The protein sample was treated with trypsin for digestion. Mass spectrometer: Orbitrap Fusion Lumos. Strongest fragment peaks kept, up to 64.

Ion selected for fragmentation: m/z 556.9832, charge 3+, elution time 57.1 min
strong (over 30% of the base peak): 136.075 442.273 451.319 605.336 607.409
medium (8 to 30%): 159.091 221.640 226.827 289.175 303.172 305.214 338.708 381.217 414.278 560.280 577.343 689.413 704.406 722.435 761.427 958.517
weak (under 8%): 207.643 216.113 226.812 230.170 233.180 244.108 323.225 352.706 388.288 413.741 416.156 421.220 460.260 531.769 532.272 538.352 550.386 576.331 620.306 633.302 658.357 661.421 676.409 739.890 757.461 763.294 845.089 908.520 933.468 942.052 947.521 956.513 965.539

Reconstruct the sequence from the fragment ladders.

From precursor m/z 556.9832 and charge 3+, the neutral mass comes to 1667.928 Da.

Take water plus a proton (19.018) as the start and read the y series from the C-terminus:
y1 451.319: +432.301 = K(+304.21)
y2 550.386: +99.067 = V
y3 607.409: +57.023 = G
y4 722.435: +115.026 = D
y5 908.520: +186.085 = W
y6 965.539: +57.019 = G
Last y ion to MH+: 703.40 = residues not identified by this step

b ladder as read from the N-terminus, with a proton (1.007) as the base:
b1 442.273: +441.266 = H with the terminal +304.21
b2 605.336: +163.063 = Y
b3 704.406: +99.070 = V
b4 761.427: +57.021 = G

[+304.2071]-HYVGWDGVK[+304.2071] matches; calculated mass 1667.928 Da.

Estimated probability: 0.99
Marked peaks:
451.319 → y1
550.386 → y2
607.409 → y3
722.435 → y4
908.520 → y5
965.539 → y6
442.273 → b1
221.640 → b1²⁺
605.336 → b2
303.172 → b2²⁺
704.406 → b3
352.706 → b3²⁺
761.427 → b4
381.217 → b4²⁺
531.769 → b6²⁺
560.280 → b7²⁺
414.278 → a1
577.343 → a2
676.409 → a3
216.113 → GW-CO internal
244.108 → GW internal
416.156 → GWDG internal
136.075 → imm(Y)
159.091 → imm(W)
305.214 → intact tag
532.272 → b6²⁺ M+1